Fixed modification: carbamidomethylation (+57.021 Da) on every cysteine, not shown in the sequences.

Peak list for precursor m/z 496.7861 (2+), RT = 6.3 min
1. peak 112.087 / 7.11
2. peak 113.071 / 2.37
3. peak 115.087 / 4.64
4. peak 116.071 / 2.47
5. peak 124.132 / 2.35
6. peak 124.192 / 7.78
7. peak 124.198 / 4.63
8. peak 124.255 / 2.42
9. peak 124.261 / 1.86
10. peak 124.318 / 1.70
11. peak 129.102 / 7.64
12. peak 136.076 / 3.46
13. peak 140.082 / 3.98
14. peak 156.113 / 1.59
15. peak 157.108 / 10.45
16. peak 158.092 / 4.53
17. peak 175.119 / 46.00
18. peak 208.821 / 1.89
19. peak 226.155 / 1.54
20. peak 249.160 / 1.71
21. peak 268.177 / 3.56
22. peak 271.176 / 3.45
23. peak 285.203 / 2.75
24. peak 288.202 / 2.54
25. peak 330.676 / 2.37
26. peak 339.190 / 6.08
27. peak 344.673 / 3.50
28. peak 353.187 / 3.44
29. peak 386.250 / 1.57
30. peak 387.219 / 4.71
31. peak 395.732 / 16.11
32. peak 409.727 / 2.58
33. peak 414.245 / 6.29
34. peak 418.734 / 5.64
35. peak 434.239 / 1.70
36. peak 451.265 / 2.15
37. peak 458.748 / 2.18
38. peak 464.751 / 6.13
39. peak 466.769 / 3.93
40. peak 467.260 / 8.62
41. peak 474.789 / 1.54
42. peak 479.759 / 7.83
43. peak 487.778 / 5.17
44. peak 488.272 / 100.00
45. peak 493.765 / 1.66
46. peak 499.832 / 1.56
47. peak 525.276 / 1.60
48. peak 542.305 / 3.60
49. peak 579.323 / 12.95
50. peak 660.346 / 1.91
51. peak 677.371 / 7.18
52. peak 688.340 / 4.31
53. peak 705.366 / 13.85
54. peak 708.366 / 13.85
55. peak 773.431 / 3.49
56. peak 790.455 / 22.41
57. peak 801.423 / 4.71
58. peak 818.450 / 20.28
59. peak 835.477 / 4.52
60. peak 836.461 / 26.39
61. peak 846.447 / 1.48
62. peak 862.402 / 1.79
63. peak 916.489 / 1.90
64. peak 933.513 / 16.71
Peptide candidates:
1) RKEQYIR (0.99)
PTMs: none
Monoisotopic mass: 991.5563 Da
Precursor mass error: +1.3 ppm
Share of listed intensity explained: 71%
Cleavages seen: 6 of 6
Source protein: Nexilin (NEXN, Q0ZGT2)
Location: 57-63
Protein's organism: Homo sapiens
Precursor neutral mass: 991.558 Da
Peak annotations: 112.087 imm. R-NH3, 136.076 imm. Y, 157.108 y(1)-H2O, 158.092 y(1)-NH3, 175.119 y(1), 268.177 b(2)-NH3, 271.176 y(2)-NH3, 285.203 b(2), 288.202 y(2), 344.673 b(5)-NH3++, 353.187 b(5)++, 386.250 a(3), 409.727 b(6)++, 414.245 b(3), 418.734 y(6)++, 434.239 y(3)-NH3, 451.265 y(3), 487.778 precursor-H2O++, 488.272 precursor-NH3++, 525.276 b(4)-NH3, 542.305 b(4), 579.323 y(4), 677.371 a(5), 688.340 b(5)-NH3, 705.366 b(5), 708.366 y(5), 790.455 a(6), 801.423 b(6)-NH3, 818.450 b(6), 836.461 y(6)

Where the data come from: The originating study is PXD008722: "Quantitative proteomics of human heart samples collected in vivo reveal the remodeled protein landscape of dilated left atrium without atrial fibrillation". Sample organism: Homo sapiens. Sample details: material: right atrium biopsy; clinical group: mitral valve regurgitation; fraction: 5. Proteins were proteolysed with trypsin. Acquisition: HCD on Q Exactive.